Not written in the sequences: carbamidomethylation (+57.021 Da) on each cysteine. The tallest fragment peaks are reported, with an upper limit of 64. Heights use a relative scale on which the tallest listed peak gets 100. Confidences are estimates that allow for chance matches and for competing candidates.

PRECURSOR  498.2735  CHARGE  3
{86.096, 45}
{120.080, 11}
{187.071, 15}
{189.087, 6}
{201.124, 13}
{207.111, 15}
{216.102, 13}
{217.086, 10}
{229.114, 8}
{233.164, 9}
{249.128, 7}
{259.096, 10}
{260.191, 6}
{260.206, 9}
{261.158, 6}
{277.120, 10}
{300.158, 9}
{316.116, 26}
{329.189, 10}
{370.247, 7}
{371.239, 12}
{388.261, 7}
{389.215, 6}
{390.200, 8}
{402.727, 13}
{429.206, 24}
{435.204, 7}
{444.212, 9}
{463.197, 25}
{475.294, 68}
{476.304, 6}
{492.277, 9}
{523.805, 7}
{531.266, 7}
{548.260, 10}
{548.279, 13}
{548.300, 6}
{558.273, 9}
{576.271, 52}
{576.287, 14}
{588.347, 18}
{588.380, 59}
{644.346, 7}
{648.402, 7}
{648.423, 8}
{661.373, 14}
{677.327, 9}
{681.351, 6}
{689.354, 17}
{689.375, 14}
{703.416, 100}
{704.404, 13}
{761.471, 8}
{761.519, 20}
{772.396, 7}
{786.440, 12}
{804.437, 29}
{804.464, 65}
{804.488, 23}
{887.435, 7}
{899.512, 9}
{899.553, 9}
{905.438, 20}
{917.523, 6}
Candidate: IGEEFLTDLSQLK (confident, 99%)
Formula: C67H109N15O23
Matched intensity: 56%
Backbone bonds with an ion: 8 of 12
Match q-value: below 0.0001
Order not shown by the fragments: I1-E3, Q11-K13
Peaks accounted for: imm(L/I) 86.10; imm(F) 120.08; b3+ 300.16; int. GEE 316.12; y3-H2O+ 370.25; y3-NH3+ 371.24; y3+ 388.26; y7++ 402.73; b4+ 429.21; int. DLSQ 444.21; y4+ 475.29; parent-H2O+++ 492.28; y9-H2O++ 523.81; a5+ 548.28; b5+ 576.27; y5+ 588.38; y12-H2O++ 681.35; b6+ 689.35; y6+ 703.42; b7-H2O+ 772.40; y7-H2O+ 786.44; y7+ 804.44; b8-H2O+ 887.44; y8-H2O+ 899.51; b8+ 905.44; y8+ 917.52

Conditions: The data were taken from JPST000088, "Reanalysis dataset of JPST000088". The sample derives from Homo sapiens. Protease used: trypsin. The instrument was TripleTOF 5600.